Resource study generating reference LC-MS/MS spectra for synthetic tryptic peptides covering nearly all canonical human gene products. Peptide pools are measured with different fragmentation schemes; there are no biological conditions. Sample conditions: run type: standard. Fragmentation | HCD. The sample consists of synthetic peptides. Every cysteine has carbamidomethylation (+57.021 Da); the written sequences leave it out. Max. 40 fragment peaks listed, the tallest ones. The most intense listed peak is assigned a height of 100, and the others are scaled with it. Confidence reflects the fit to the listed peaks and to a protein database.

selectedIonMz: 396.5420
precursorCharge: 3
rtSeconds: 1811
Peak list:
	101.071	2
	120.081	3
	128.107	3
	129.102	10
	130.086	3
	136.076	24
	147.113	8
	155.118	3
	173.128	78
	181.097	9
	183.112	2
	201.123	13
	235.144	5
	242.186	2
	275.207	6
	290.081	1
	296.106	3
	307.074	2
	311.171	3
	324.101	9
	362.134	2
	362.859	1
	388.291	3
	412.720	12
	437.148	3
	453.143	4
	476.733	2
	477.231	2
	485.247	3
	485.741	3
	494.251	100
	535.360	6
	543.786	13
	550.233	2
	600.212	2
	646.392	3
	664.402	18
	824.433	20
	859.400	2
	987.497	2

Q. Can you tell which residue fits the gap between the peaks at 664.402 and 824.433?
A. Observed difference: 160.031. Matching residue: cysteine (C) with carbamidomethylation. Residue mass: 160.031.

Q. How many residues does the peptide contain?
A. 9 residues.

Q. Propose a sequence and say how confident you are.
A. TVYCEFLKK
Match confidence: 99%

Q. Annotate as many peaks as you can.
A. 120.081 (imm(F)), 129.102 (y1-H2O), 130.086 (y1-NH3), 136.076 (imm(Y)), 147.113 (y1), 173.128 (a2), 183.112 (b2-H2O), 201.123 (b2), 242.186 (int. LK), 275.207 (y2), 290.081 (int. CE), 296.106 (int. YC-CO), 324.101 (int. YC), 362.859 (y8³⁺), 388.291 (y3), 412.720 (y6²⁺), 437.148 (int. CEF), 453.143 (int. YCE), 485.247 (y7-H2O²⁺), 485.741 (y7-NH3²⁺), 494.251 (y7²⁺), 535.360 (y4), 543.786 (y8²⁺), 550.233 (int. CEFL), 600.212 (int. YCEF), 646.392 (y5-H2O), 664.402 (y5), 824.433 (y6), 987.497 (y7)